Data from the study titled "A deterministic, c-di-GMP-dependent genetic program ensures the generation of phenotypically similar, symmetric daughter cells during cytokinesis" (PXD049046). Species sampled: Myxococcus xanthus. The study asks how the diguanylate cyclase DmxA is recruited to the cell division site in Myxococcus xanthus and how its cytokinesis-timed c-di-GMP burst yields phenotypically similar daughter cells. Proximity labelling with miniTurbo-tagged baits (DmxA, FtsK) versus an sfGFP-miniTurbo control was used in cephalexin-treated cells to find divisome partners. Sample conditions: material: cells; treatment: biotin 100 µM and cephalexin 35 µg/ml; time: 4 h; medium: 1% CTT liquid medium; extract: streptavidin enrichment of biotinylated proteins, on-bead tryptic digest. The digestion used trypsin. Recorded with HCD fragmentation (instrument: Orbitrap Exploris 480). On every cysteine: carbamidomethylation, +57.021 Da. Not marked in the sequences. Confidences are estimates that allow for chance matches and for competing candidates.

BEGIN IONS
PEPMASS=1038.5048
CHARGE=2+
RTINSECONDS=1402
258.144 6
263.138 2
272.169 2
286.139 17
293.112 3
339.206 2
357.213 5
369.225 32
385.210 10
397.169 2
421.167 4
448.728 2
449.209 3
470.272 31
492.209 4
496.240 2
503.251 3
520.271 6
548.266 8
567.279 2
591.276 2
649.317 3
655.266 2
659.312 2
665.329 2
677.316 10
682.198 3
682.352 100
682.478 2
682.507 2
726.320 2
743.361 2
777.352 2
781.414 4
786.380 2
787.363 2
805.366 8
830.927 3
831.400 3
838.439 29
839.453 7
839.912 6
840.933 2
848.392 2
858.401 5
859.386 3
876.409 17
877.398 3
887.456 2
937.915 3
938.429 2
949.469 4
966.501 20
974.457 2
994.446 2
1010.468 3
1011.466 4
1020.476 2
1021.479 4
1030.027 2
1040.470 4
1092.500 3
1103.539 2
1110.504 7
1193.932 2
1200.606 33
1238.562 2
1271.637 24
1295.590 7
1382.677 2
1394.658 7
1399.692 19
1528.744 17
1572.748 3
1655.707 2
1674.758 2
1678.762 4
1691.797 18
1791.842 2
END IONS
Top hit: N[Deamidated]GIVYEQAYAQGVPDTPPR (99%)
Elemental formula: C92H138N24O31 | Precursor error: -0.5 ppm | Intensity explained: 81% | Backbone bonds with an ion: 13 of 18 | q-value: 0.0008 | Taxon: Myxococcus xanthus | Observed mass: 2074.995 Da
Ions assigned: 272.169 is y2 | 369.225 is y3 | 470.272 is y4 | 682.352 is y6 | 781.414 is y7 | 838.439 is y8 | 966.501 is y9 | 1200.606 is y11 | 1271.637 is y12 | 1399.692 is y13 | 1528.744 is y14 | 1691.797 is y15 | 286.139 is b3 | 385.210 is b4 | 548.266 is b5 | 677.316 is b6 | 805.366 is b7 | 876.409 is b8 | 1110.504 is b10 | 1238.562 is b11 | 1295.590 is b12 | 1394.658 is b13 | 567.279 is y5-H2O | 665.329 is y6-NH3 | 949.469 is y9-NH3 | 1382.677 is y13-NH3 | 1674.758 is y15-NH3 | 659.312 is b6-H2O | 787.363 is b7-H2O | 858.401 is b8-H2O | 859.386 is b8-NH3 | 1021.479 is b9-H2O | 1092.500 is b10-H2O | 258.144 is a3 | 357.213 is a4 | 649.317 is a6 | 263.138 is internal VY | 293.112 is internal YE | 492.209 is internal YEQA